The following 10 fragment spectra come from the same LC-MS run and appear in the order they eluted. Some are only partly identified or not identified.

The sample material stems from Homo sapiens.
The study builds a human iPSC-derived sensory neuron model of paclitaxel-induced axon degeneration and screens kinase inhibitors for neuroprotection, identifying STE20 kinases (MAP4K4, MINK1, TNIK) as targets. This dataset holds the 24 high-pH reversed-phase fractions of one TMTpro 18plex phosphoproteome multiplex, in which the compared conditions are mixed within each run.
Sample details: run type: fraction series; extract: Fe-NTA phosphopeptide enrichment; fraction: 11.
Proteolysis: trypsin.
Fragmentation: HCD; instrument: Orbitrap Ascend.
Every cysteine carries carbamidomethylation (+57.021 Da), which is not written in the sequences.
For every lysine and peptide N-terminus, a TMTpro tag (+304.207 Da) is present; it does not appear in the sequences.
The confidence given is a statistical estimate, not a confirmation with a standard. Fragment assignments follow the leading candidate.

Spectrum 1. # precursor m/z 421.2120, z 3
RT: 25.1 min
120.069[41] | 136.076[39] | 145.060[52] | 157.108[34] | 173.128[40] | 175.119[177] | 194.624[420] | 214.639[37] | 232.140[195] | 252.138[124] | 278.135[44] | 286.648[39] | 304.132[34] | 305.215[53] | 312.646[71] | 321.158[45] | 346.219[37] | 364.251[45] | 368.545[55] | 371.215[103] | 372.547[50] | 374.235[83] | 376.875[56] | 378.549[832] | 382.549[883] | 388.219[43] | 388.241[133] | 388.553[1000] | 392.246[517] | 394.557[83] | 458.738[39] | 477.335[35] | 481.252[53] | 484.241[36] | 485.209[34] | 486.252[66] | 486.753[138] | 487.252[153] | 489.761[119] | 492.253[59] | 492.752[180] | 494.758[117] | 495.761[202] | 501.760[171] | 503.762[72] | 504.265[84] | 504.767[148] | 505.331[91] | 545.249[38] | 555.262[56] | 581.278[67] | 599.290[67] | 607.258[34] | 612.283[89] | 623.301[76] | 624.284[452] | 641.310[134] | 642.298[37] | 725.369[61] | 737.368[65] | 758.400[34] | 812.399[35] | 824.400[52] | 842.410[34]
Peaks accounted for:
- 157.108: y1-H2O
- 175.119: y1
- 194.624: y3^2
- 232.140: y2
- 252.138: y4^2
- 286.648: y5-H3PO4^2
- 305.215: whole tag
- 364.251: a1
- 371.215: y3-NH3
- 388.241: y3
- 388.553: parent-H3PO4^3
- 392.246: b1
- 477.335: a2
- 505.331: b2
Proposed peptides:
#1 SLSS[+79.9663]DRGR	good, 85%
#2 SLS[+79.9663]SDRGR	speculative, 15%
Mass error: -0.5 ppm
From protein: Putative RNA-binding protein 15B (RBM15B, Q8NDT2)
Protein's organism: Homo sapiens
Neutral mass: 1260.614 Da
Stretches of unproven order: S3-S4

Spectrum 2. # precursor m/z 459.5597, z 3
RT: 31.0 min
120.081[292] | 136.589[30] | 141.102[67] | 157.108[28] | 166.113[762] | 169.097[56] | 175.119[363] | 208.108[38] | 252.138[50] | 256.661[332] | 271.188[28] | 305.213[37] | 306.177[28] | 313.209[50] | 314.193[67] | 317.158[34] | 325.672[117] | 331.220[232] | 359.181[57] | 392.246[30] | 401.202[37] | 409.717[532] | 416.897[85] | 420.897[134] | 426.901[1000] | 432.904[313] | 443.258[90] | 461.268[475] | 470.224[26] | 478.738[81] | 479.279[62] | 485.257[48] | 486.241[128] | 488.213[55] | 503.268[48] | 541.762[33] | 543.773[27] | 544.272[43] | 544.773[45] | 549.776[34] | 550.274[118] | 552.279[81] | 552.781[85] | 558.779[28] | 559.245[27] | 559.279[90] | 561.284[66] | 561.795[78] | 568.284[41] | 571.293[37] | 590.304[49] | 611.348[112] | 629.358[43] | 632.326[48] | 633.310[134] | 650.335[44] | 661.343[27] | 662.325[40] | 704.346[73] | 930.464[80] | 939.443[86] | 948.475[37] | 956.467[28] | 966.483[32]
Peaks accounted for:
- 120.081: imm(F)
- 141.102: internal PA-CO
- 157.108: y1-H2O
- 166.113: y2^2
- 169.097: internal PA
- 175.119: y1
- 252.138: y4^2
- 305.213: whole tag
- 313.209: y2-H2O
- 314.193: y2-NH3
- 317.158: y5-NH3^2
- 325.672: y5^2
- 331.220: y2
- 392.246: b1
- 401.202: y7-NH3^2
- 409.717: y7^2
- 426.901: parent-H3PO4^3
- 461.268: b2-H3PO4
- 485.257: y4-H2O
- 486.241: y4-NH3
- 488.213: internal PAFGD
- 503.268: y4
- 559.245: b2
- 629.358: b4-H3PO4
- 632.326: y5-H2O
- 633.310: y5-NH3
- 650.335: y5
- 704.346: y6-NH3
- 948.475: b7-H3PO4
Proposed peptides:
#1 SS[+79.9663]PAFGDRR	firm, 99%
Mass error: +0.2 ppm
From protein: Delta-aminolevulinic acid dehydratase (ALAD, P13716)
Protein's organism: Homo sapiens
Neutral mass: 1375.657 Da
Stretches of unproven order: P3-A4, G6-D7

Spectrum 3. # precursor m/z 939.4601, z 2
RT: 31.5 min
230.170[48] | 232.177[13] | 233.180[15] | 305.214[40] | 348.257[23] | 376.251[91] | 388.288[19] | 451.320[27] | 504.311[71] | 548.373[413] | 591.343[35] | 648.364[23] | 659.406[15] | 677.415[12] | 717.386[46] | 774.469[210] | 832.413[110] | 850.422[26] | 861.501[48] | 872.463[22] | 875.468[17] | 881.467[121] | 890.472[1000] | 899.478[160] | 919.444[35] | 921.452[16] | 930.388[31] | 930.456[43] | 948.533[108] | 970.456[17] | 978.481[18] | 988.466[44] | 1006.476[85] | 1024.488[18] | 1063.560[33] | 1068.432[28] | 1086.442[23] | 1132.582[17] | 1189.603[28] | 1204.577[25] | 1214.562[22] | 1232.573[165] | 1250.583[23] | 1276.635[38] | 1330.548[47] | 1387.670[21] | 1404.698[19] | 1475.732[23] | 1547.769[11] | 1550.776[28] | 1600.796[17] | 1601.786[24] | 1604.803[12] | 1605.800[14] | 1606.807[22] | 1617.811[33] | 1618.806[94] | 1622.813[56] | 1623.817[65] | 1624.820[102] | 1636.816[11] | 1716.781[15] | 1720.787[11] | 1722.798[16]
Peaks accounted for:
- 305.214: whole tag
- 348.257: a1
- 376.251: b1
- 451.320: y1
- 504.311: b2
- 548.373: y2
- 591.343: b3
- 648.364: b4
- 659.406: y3-H2O
- 677.415: y3
- 717.386: b5-H3PO4
- 774.469: y4
- 832.413: b6-H3PO4
- 861.501: y5
- 890.472: parent-H3PO4^2
- 919.444: b7-H3PO4
- 930.388: b6
- 930.456: parent-H2O^2
- 948.533: y6
- 1006.476: b8-H3PO4
- 1063.560: y7
- 1086.442: b8-H2O
- 1132.582: y8-H3PO4
- 1189.603: y9-H3PO4
- 1232.573: b10-H3PO4
- 1276.635: y10-H3PO4
- 1330.548: b10
- 1404.698: y11-H3PO4
Proposed peptides:
#1 AQSGS[+79.9663]DSSPEPK	firm, 99%
Mass error: -0.4 ppm
From protein: Serine/arginine repetitive matrix protein 2 (SRRM2, Q9UQ35)
Protein's organism: Homo sapiens
Neutral mass: 1876.906 Da
Stretches of unproven order: none

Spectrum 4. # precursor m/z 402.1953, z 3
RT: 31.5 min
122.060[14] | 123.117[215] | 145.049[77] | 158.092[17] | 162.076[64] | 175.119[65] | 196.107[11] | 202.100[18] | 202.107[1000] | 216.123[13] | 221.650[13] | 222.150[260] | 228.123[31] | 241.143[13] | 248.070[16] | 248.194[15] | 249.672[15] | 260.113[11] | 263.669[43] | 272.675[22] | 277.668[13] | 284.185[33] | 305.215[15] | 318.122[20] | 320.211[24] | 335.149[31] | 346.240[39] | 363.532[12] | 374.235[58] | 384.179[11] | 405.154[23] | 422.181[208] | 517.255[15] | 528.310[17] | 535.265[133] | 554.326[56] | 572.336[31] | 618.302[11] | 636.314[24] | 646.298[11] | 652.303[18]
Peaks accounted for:
- 158.092: y1-NH3
- 175.119: y1
- 305.215: whole tag
- 318.122: y2-NH3
- 335.149: y2
- 405.154: y3-NH3
- 422.181: y3
- 517.255: y4-H2O
- 535.265: y4
- 572.336: b3-H3PO4
- 618.302: y5-H2O
- 636.314: y5
- 652.303: b3-H2O
Proposed peptides:
#1 S[+79.9663]PTLSCR	firm, 99%
Mass error: -0.2 ppm
From protein: Rho GTPase-activating protein 21 (ARHGAP21, Q5T5U3)
Protein's organism: Homo sapiens
Neutral mass: 1203.564 Da
Stretches of unproven order: S1-P2

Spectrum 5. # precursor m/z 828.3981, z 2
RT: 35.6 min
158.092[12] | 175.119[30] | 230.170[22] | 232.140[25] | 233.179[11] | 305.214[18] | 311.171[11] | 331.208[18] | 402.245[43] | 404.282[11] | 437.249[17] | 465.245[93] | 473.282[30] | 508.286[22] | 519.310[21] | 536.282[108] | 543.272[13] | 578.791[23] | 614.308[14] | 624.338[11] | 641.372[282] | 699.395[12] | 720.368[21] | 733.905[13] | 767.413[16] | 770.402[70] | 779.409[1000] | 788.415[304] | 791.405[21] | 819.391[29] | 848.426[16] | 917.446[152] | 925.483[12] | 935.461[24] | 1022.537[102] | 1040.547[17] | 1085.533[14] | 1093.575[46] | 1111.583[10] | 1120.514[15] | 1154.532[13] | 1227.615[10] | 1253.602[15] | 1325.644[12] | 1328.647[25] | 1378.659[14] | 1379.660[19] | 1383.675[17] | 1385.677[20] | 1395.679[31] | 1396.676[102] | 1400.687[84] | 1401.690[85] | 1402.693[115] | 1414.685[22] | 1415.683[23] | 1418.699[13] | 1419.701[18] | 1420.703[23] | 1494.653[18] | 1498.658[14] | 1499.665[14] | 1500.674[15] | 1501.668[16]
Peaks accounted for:
- 158.092: y1-NH3
- 175.119: y1
- 232.140: y2
- 305.214: whole tag
- 311.171: internal PAAA
- 331.208: y3
- 402.245: y4
- 437.249: a1
- 465.245: b1
- 473.282: y5
- 508.286: a2
- 536.282: b2
- 641.372: y7
- 720.368: b4
- 767.413: y9-H3PO4
- 779.409: parent-H3PO4^2
- 791.405: b5
- 819.391: parent-H2O^2
- 848.426: b6
- 917.446: b7-H3PO4
- 925.483: y11-H3PO4
- 1022.537: y12-H3PO4
- 1085.533: b9-H3PO4
- 1093.575: y13-H3PO4
- 1120.514: y12
- 1227.615: b11-H3PO4
Proposed peptides:
#1 CAPSAGS[+79.9663]PAAAVGR	firm, 99%
Mass error: -0.4 ppm
From protein: 7SK snRNA methylphosphate capping enzyme (MEPCE, Q7L2J0)
Protein's organism: Homo sapiens
Neutral mass: 1654.782 Da
Stretches of unproven order: P3-S4, P8-A9

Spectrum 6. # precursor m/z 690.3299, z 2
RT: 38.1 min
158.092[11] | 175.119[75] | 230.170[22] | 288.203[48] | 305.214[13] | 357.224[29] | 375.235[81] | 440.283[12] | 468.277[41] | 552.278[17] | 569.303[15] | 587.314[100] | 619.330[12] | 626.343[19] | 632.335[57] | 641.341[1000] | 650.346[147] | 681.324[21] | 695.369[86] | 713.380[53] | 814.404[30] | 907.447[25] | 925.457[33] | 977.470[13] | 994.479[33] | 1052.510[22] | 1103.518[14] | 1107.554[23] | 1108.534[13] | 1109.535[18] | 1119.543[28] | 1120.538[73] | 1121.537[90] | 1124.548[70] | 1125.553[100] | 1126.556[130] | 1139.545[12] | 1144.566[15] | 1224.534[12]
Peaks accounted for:
- 158.092: y1-NH3
- 175.119: y1
- 288.203: y2
- 305.214: whole tag
- 357.224: y3-H2O
- 375.235: y3
- 440.283: a1
- 468.277: b1
- 569.303: y5-H2O
- 587.314: y5
- 626.343: b3
- 641.341: parent-H3PO4^2
- 681.324: parent-H2O^2
- 695.369: b4-H3PO4
- 814.404: y8-H3PO4
- 907.447: b6-H3PO4
- 994.479: b7-H3PO4
- 1107.554: b8-H3PO4
Proposed peptides:
#1 YTGS[+79.9663]PDSLR	good, 95%
#2 YTGSPDS[+79.9663]LR	speculative, 5%
Mass error: -0.1 ppm
Neutral mass: 1378.645 Da
Stretches of unproven order: T2-G3, P5-D6

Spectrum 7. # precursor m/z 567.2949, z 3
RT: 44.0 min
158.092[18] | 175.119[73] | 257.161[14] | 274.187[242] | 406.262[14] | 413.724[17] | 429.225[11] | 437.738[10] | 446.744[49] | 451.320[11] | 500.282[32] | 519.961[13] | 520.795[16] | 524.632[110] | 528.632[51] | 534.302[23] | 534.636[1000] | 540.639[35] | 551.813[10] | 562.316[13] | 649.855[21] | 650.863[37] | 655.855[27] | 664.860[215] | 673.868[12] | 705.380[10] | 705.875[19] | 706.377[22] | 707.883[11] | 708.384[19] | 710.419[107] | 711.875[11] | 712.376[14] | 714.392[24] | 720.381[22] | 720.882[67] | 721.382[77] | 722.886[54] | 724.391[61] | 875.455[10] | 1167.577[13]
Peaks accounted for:
- 158.092: y1-NH3
- 175.119: y1
- 257.161: y2-NH3
- 274.187: y2
- 406.262: b1
- 446.744: b6-H3PO4^2
- 500.282: y4
- 520.795: y9^2
- 534.636: parent-H3PO4^3
- 551.813: b8-H3PO4^2
- 562.316: b3-H3PO4
- 664.860: b10-H3PO4^2
- 710.419: y6
- 714.392: b11-H3PO4^2
Proposed peptides:
#1 TSS[+79.9663]SSRPLPEVR	tentative, 45%
#2 TS[+79.9663]SSSRPLPEVR	tentative, 45%
From protein: SH3 and PX domain-containing protein 2B (SH3PXD2B, A1X283)
Protein's organism: Homo sapiens
Neutral mass: 1698.863 Da

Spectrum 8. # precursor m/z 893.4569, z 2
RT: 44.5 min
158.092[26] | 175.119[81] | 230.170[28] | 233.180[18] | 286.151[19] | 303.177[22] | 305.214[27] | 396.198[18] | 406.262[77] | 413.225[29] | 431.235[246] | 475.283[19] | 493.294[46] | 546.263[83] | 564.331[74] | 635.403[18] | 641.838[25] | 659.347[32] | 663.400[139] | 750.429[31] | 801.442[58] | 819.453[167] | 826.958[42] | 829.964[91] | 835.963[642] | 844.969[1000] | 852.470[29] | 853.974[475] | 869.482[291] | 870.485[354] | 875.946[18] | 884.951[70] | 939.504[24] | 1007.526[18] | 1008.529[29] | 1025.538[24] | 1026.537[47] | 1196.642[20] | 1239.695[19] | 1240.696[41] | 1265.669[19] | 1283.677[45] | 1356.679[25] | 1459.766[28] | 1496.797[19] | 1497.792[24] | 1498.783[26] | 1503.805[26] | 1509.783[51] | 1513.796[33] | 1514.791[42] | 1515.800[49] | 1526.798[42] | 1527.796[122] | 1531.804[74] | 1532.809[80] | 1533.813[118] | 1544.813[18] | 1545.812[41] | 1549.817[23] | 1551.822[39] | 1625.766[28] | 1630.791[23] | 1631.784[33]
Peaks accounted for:
- 158.092: y1-NH3
- 175.119: y1
- 286.151: y2-NH3
- 303.177: y2
- 305.214: whole tag
- 406.262: b1
- 413.225: y3-H2O
- 431.235: y3
- 475.283: b2-H2O
- 493.294: b2
- 546.263: y4
- 564.331: b3
- 635.403: a4
- 641.838: y12-H3PO4^2
- 659.347: y5
- 663.400: b4
- 750.429: b5
- 819.453: b6-H3PO4
- 869.482: y7
- 884.951: parent-NH3^2
- 1025.538: y9-H3PO4
Proposed peptides:
#1 TSAVSS[+79.9663]PLLDQQR	firm, 98%
Mass error: -0.1 ppm
From protein: Zinc finger CCCH domain-containing protein 13 (ZC3H13, Q5T200)
Protein's organism: Homo sapiens
Neutral mass: 1784.899 Da
Stretches of unproven order: P7-L8

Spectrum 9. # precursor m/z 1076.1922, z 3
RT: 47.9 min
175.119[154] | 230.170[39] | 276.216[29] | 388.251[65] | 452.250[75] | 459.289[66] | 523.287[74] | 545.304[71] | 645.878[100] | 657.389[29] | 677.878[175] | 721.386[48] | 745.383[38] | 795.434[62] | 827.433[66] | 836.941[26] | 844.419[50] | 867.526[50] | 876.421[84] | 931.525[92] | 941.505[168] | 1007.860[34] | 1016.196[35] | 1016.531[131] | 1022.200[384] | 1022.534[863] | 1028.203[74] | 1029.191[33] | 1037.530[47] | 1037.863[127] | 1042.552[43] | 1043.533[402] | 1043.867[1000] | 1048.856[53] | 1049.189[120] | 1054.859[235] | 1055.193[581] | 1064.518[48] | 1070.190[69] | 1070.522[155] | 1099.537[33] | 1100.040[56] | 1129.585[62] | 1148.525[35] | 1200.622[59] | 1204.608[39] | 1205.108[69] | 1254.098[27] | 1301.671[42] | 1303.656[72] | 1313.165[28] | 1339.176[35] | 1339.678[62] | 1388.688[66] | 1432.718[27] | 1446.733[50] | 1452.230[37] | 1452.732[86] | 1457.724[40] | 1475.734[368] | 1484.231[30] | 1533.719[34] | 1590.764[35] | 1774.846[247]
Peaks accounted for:
- 175.119: y1
- 452.250: b1
- 459.289: b2-CH4SO
- 523.287: b2
- 545.304: y4
- 657.389: b4-CH4SO
- 677.878: b10-H3PO4^2
- 721.386: b4
- 745.383: y6
- 827.433: y7-NH3
- 867.526: b6-CH4SO
- 876.421: b13^2
- 931.525: b6
- 941.505: y8
- 1042.552: y9
- 1043.533: parent-H3PO4^3
- 1043.867: parent-H3PO4^3+i
- 1054.859: parent-CH4SO^3
- 1055.193: parent-CH4SO^3+i
- 1070.190: parent-H2O^3
- 1070.522: parent-NH3^3
- 1099.537: y21-H3PO4^2
- 1100.040: y21-H3PO4^2+i
- 1129.585: y10
- 1148.525: y21^2
- 1200.622: y11
- 1204.608: y23-H3PO4^2
- 1205.108: y23-H3PO4^2+i
- 1301.671: y12
- 1303.656: y25-H3PO4^2
- 1339.176: y26-H3PO4^2
- 1339.678: y26-H3PO4^2+i
- 1452.732: b10
- 1457.724: y14-H2O
- 1475.734: y14
- 1590.764: y15
- 1774.846: y17
Proposed peptides:
#1 M[+15.9949]APTPIPTRS[+79.9663]PSDSSTASTPVAEQIER	good, 95%
#2 M[+15.9949]APTPIPT[+79.9663]RSPSDSSTASTPVAEQIER	speculative, 5%
Mass error: -0.0 ppm
From protein: Drebrin (DBN1, Q16643)
Protein's organism: Homo sapiens
Neutral mass: 3225.555 Da
Stretches of unproven order: P3-T4, P5-I6, P7-S10, P11-S12, P20-V21, A22-E23, Q24-E26

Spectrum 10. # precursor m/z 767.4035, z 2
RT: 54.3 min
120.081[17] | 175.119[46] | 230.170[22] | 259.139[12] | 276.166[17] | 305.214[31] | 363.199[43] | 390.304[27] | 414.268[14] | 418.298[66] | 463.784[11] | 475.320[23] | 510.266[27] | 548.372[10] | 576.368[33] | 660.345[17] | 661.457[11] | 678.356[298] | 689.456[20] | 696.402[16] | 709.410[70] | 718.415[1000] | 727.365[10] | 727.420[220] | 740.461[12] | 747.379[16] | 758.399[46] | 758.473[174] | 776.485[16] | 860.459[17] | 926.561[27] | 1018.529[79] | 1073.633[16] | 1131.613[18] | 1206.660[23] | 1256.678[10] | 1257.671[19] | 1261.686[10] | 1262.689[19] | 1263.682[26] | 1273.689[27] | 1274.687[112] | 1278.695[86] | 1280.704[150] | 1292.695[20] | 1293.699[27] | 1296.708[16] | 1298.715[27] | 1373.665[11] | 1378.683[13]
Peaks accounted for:
- 120.081: imm(F)
- 175.119: y1
- 259.139: y2-NH3
- 276.166: y2
- 305.214: whole tag
- 363.199: y3
- 390.304: a1
- 418.298: b1
- 475.320: b2
- 510.266: y4
- 548.372: a3
- 576.368: b3
- 660.345: y6-H2O
- 661.457: a4
- 678.356: y6
- 689.456: b4
- 718.415: parent-H3PO4^2
- 747.379: y7-H3PO4
- 758.399: parent-H2O^2
- 758.473: b5-H3PO4
- 860.459: y8-H3PO4
- 926.561: b7-H3PO4
- 1018.529: y10-H3PO4
- 1073.633: b8-H3PO4
Proposed peptides:
#1 LGTLS[+79.9663]PAFSTR	firm, 99%
Mass error: -0.0 ppm
From protein: Staphylococcal nuclease domain-containing protein 1 (SND1, Q7KZF4)
Protein's organism: Homo sapiens
Neutral mass: 1532.792 Da
Stretches of unproven order: P6-A7